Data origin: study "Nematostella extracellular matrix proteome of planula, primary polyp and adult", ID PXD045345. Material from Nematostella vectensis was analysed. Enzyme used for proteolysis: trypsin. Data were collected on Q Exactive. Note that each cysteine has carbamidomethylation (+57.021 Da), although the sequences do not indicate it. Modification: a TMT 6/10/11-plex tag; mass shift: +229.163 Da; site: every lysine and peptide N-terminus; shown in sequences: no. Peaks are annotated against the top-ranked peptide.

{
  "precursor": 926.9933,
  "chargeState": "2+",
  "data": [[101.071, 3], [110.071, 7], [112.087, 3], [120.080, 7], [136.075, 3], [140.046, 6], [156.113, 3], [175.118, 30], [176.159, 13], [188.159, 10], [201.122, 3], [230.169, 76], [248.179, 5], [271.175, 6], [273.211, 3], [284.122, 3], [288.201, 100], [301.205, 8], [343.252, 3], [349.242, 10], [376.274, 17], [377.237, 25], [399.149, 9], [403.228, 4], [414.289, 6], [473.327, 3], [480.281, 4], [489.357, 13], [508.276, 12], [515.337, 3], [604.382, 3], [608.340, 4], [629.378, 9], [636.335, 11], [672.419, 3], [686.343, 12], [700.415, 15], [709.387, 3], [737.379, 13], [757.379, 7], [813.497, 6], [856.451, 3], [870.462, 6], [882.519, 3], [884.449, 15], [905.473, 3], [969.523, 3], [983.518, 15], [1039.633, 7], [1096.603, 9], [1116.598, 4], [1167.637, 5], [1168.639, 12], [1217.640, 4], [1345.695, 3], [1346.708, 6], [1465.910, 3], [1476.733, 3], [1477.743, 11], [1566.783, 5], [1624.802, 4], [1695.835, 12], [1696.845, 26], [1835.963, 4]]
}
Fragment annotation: 175.118 -> y1 +R, 288.201 -> y2 +I, 403.228 -> y3 +D, 686.343 -> y6 +PGE, 757.379 -> y7 +A, 870.462 -> y8 +L, 969.523 -> y9 +V, 1116.598 -> y10 +F, 1217.640 -> y11 +T, 1345.695 -> y12 +Q, 1476.733 -> y13 +M, 377.237 -> b1 +F, 508.276 -> b2 +M, 636.335 -> b3 +Q, 737.379 -> b4 +T, 884.449 -> b5 +F, 983.518 -> b6 +V, 1096.603 -> b7 +L, 1167.637 -> b8 +A, 271.175 -> y2-NH3, 349.242 -> a1, 480.281 -> a2, 608.340 -> a3, 709.387 -> a4, 856.451 -> a5, 284.122 -> int(PGE), 399.149 -> int(PGED), 101.071 -> Imm-Q, 112.087 -> Imm-R-NH3, 120.080 -> Imm-F, 230.169 -> intact tag
Peptide: FMQTFVLAPGEDIR
Probability correct: 99%
Formula: C82[13C]4H134N19[15N]O23S
Mass error: -1.9 ppm
Bond coverage: 11 of 13
From protein: NTF2 domain-containing protein (NEMVEDRAFT_v1g38704, A7RFQ7)
Protein positions: 107-120
Species: Nematostella vectensis